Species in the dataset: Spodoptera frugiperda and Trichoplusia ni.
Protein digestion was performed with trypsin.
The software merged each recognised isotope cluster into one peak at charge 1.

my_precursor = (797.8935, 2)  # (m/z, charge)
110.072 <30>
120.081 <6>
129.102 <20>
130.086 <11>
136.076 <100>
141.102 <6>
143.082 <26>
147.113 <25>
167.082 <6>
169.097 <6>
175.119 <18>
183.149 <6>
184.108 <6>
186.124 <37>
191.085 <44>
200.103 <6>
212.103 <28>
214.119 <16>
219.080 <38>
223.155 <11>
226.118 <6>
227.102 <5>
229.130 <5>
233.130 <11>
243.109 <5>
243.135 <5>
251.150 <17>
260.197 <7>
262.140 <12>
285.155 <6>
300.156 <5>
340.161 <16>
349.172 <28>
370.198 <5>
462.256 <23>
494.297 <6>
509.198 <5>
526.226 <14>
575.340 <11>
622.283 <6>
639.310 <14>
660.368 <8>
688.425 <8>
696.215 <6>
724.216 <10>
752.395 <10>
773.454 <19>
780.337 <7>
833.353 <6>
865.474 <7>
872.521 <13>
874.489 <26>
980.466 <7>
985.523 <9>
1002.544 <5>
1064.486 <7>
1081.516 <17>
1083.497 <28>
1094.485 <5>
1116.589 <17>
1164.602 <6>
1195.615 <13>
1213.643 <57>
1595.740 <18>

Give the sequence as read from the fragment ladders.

Given a precursor m/z of 797.8935 and a charge of 2+, the neutral mass equals 1593.772 Da.

y ions read from the C-terminal end; the starting point is water plus a proton (19.018):
y1 147.113: +128.095 = K
y2 262.140: +115.027 = D
y3 349.172: +87.032 = S
y4 462.256: +113.084 = L/I
y5 575.340: +113.084 = L/I
y6 688.425: +113.085 = L/I
y 874.489: +186.064 = possibly W, or A + D, or E + G
y 1002.544: +128.055 = Q
y 1116.589: +114.045 = N
y 1213.643: +97.054 = P
Gap from the last y ion to MH+: 381.14 = unidentified residues

Partial sequence: <gap 381.14>PNQ<gap 186.064>LLLSDK. Any L could be I.

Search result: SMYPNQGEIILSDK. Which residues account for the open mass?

381.14 = SMY (calculated 381.136)
186.064 = GE (calculated 186.064)
The whole peptide comes to 1593.771 Da, against 1593.772 measured.

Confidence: confident
Fragment annotation:
* 129.102 = y1-H2O
* 130.086 = y1-NH3
* 136.076 = Imm-Y
* 147.113 = y1
* 184.108 = internal PN-CO
* 191.085 = a2
* 212.103 = internal PN
* 219.080 = b2
* 243.109 = internal NQ
* 243.135 = internal EI
* 262.140 = y2
* 300.156 = internal GEI
* 340.161 = internal PNQ
* 349.172 = y3
* 462.256 = y4
* 526.226 = internal PNQGE
* 575.340 = y5
* 639.310 = internal PNQGEI
* 688.425 = y6
* 874.489 = y8
* 985.523 = y9-NH3
* 1002.544 = y9
* 1116.589 = y10
* 1213.643 = y11